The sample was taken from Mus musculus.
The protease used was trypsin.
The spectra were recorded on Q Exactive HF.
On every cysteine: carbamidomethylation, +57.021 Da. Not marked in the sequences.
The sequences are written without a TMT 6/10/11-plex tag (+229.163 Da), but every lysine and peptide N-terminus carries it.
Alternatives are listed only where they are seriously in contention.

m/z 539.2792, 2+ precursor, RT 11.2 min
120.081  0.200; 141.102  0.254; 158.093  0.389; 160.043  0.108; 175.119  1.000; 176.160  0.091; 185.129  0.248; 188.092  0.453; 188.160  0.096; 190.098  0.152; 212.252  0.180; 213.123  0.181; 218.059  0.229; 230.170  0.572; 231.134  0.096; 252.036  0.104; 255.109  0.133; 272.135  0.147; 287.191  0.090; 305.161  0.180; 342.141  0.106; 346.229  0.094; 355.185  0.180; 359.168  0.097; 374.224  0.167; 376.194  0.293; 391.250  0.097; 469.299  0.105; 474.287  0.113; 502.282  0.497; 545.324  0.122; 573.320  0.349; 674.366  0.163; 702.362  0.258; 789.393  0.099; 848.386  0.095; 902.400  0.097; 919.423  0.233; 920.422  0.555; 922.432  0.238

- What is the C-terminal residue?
  R = arginine.

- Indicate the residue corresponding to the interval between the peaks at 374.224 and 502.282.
  The spacing comes out at 128.058. That corresponds to glutamine (Q), residue mass 128.059.

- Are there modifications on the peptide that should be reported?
  No, none.

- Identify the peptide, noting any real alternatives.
  GSQAESNR, 99%

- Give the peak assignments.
  158.093 → y1-17
175.119 → y1
230.170 → intact tag
272.135 → y2-17
287.191 → b1
346.229 → a2
359.168 → y3-17
374.224 → b2
376.194 → y3
474.287 → a3
502.282 → b3
545.324 → a4
573.320 → b4
674.366 → a5
702.362 → b5
789.393 → b6

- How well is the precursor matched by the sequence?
  Calculated m/z 539.2779 implies an error of +2.3 ppm.

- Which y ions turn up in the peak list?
  y1 and y3.